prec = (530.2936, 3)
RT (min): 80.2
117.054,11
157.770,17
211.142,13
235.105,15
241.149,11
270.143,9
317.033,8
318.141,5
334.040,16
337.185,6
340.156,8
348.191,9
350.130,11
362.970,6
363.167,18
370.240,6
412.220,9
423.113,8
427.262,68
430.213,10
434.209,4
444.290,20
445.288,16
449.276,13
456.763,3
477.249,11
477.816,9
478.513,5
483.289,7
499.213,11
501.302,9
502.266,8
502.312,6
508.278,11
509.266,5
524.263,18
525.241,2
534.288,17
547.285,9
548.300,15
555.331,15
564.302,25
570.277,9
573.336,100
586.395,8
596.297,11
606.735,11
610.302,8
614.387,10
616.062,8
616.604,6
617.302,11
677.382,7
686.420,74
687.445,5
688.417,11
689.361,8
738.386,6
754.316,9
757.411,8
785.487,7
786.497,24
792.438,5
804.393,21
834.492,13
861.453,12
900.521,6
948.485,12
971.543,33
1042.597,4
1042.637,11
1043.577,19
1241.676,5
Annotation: 444.290 (y4); 573.336 (y5); 686.420 (y6); 785.487 (y7); 900.521 (y8); 971.543 (y9); 1042.597 (y10); 1241.676 (y13); 235.105 (b2); 348.191 (b3); 547.285 (b6); 689.361 (b8); 804.393 (b9); 427.262 (y4-NH3); 555.331 (y5-H2O)
Leading candidate: AYLAGAAADVLEIGVR - high, 99%
Modified residues: none
Mass error: -1.9 ppm
Bond coverage: 9 of 15
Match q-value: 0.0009
Precursor neutral mass: 1587.859 Da

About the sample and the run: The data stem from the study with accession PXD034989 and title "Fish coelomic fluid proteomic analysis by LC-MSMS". Proteins were proteolysed with trypsin. The instrument in this experiment was timsTOF Pro.